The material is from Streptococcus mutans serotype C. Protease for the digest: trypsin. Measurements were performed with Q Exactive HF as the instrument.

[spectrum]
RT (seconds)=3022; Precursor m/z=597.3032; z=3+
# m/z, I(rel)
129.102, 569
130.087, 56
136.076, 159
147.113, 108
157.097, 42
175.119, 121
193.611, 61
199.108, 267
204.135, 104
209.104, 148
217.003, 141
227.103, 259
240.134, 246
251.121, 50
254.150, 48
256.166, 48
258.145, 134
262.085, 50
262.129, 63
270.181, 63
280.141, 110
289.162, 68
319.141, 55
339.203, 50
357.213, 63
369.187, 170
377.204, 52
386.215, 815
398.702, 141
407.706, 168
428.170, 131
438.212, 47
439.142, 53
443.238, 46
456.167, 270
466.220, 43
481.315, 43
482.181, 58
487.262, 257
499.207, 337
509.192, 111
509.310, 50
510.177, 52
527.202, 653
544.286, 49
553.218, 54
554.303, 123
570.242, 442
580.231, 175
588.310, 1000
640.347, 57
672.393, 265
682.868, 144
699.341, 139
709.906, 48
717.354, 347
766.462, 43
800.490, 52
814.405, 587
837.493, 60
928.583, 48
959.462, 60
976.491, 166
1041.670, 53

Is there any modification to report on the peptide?
No modifications to list.

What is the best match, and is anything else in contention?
{"EKVGIMFGNPETTPGGR": "secure"}

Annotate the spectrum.
129.102  int(VG-CO)
157.097  int(VG)
175.119  y1
193.611  y4++
199.108  b4-NH3++
227.103  int(PE)
240.134  b2-H2O
258.145  b2
270.181  int(VGI)
289.162  y3
319.141  int(FGN)
339.203  b3-H2O
357.213  b3
369.187  y4-NH3
386.215  y4
398.702  y8-H2O++
407.706  y8++
487.262  y5
509.310  b5-H2O
588.310  y6
640.347  b6-H2O
699.341  y7-H2O
717.354  y7
814.405  y8
959.462  b9-NH3
976.491  b9

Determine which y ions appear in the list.
y1, y3, y4, y5, y6, y7 and y8.

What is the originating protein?
Protein RecA (recA, P27624), residues 210 to 226.

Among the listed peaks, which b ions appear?
b2, b3 and b9.

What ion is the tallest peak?
That's y6 at m/z 588.310, in other words the last 6 residues (TTPGGR), charge 1+.